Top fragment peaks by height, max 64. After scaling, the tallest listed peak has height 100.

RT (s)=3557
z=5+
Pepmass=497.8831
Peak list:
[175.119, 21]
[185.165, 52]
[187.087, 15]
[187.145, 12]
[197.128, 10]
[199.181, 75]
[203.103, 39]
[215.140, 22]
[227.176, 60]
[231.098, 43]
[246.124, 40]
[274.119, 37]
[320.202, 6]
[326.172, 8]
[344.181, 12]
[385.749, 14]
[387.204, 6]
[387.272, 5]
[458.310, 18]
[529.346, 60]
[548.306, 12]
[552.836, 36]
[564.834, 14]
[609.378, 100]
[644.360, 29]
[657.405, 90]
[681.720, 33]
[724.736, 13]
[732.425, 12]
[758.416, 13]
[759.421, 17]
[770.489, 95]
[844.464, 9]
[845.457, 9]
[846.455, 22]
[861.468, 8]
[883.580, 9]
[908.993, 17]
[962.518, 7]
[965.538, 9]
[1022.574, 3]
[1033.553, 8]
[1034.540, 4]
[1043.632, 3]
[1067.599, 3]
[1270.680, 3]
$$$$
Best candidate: VLTELLEQERLKATEAIKESGK 0.99
Elemental formula: C108H189N29O37; Calculated monoisotopic mass: 2484.3799 Da; Precursor mass error: -0.3 ppm; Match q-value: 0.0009; From protein: Treacle protein (Tcof1, O08784); Location: 1162-1183; Neutral mass: 2484.379 Da; Residues the ladder does not order: V1-L2, Q8-K12, A16-I17, K18-K22
Matched peaks: a2 = 185.165, y5 = 548.306, y6-NH3 = 644.360, y18+++ = 681.720, y19+++ = 724.736, y7 = 732.425, y20+++ = 758.416, y15++ = 844.464, y8 = 861.468, y16++ = 908.993, y9 = 962.518, y17++ = 965.538, y10 = 1033.553
Looks chimeric with: LLIQAAIVR (2+, m/z 498.83): y1 = 175.119, b2 = 227.176, y3 = 387.272, y4 = 458.310, y5 = 529.346, y6 = 657.405, y7 = 770.489

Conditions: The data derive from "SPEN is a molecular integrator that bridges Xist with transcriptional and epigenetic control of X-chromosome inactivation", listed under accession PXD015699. Sampled organism(s): Mus musculus. Recorded for this sample: material: nuclear extract; extract: GFP-trap immunoprecipitate. Digestion protease: trypsin. Measured on Q Exactive HF-X (HCD).